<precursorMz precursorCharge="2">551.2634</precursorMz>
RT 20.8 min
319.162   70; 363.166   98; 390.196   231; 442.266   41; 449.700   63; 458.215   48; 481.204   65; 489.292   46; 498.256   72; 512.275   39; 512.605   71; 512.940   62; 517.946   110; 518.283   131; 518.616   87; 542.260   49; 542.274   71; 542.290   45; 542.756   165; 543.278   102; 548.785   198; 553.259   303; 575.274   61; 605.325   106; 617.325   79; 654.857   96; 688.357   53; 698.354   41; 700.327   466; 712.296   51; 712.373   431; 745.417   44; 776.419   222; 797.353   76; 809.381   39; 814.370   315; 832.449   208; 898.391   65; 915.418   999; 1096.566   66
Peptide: SVTNFYADGK [high]
Modified residues: none
Calculated monoisotopic mass: 1100.5138 Da
Precursor mass error: -1.4 ppm
Intensity explained: 48%
Residues whose order the peaks leave open: S1-V2, G9-K10
Peak labels: 319.162 is y(3), 363.166 is int TNF, 390.196 is y(4), 449.700 is y(8)-NH3++, 458.215 is y(8)++, 542.260 is precursor-H2O++, 553.259 is y(5), 700.327 is y(6), 814.370 is y(7), 898.391 is b(8), 915.418 is y(8)

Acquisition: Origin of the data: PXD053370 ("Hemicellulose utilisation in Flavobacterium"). This one is from Flavobacterium sp. F52. The sample: material: whole cells; medium: minimal A medium with glucose. Enzymatic digestion was performed using trypsin. Mass spectrometer used: Orbitrap Fusion.